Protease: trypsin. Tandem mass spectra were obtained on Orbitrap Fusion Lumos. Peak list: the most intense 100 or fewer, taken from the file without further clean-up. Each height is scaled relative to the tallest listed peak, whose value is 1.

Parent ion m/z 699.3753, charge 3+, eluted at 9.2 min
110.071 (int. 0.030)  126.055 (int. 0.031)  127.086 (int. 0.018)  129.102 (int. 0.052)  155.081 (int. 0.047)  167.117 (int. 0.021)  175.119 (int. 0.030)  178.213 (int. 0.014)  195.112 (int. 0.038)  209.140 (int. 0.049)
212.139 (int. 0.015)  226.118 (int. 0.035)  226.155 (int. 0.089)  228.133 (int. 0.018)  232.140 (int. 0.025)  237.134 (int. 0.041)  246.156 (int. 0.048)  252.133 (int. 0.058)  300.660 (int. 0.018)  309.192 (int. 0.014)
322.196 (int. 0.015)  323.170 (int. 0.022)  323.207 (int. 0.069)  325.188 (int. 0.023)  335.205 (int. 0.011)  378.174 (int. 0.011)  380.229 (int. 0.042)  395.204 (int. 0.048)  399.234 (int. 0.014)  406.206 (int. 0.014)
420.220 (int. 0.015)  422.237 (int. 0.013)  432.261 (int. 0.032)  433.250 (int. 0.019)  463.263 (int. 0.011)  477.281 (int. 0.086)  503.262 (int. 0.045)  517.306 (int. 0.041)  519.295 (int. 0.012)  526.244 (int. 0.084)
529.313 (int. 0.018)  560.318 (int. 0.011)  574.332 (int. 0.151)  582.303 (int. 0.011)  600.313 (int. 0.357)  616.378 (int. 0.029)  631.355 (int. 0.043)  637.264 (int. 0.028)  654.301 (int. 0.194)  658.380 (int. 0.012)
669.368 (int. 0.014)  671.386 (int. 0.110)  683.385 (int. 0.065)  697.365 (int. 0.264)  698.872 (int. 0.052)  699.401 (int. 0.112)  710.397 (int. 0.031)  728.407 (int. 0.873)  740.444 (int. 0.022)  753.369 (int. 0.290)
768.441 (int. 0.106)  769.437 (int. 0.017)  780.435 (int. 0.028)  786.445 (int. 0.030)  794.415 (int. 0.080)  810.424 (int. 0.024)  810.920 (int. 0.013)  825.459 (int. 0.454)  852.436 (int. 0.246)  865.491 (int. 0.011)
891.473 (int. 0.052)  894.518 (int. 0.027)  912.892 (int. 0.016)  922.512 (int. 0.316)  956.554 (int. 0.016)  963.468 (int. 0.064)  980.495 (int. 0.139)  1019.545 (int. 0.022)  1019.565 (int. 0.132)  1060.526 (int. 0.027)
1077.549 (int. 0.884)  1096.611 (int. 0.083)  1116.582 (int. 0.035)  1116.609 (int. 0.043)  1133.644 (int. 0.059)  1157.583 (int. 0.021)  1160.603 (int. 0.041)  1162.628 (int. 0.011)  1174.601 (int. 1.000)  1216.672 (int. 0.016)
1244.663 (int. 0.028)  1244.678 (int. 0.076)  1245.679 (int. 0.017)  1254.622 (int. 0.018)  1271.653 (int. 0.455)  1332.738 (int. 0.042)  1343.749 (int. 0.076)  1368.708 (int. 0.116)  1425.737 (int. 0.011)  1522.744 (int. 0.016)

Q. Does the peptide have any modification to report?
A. Modifications to report: none.

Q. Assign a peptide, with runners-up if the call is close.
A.
* KPPGPPPGPPPPQVVQMYGR (confident, 99%)

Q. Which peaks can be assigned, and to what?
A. 127.09 (internal PG-CO); 155.08 (internal PG); 167.12 (internal PP-CO); 175.12 (y1); 195.11 (internal PP); 226.12 (internal PQ); 226.16 (b2); 228.13 (internal QV); 232.14 (y2); 252.13 (internal PPG); 323.17 (internal PPQ); 323.21 (b3); 325.19 (internal PQV); 378.17 (y3-NH3); 380.23 (b4); 395.20 (y3); 420.22 (internal PPPQ); 422.24 (internal PPQV); 477.28 (b5); 503.26 (internal PGPPPG); 519.30 (internal PPPQV); 526.24 (y4); 574.33 (b6); 654.30 (y5); 671.39 (b7); 710.40 (b8-H2O); 728.41 (b8); 753.37 (y6); 810.42 (y15(2+)); 810.92 (y15(2+) M+1); 825.46 (b9); 852.44 (y7); 894.52 (a10); 922.51 (b10); 963.47 (y8-NH3); 980.50 (y8); 1019.57 (b11); 1060.53 (y9-NH3); 1077.55 (y9); 1116.61 (b12); 1157.58 (y10-NH3); 1174.60 (y10); 1244.68 (b13); 1245.68 (b13 M+1); 1254.62 (y11-NH3); 1271.65 (y11); 1343.75 (b14); 1368.71 (y12); 1425.74 (y13)

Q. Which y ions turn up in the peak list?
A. y1, y2, y3, y4, y5, y6, y7, y8, y9, y10, y11, y12, y13 and y15.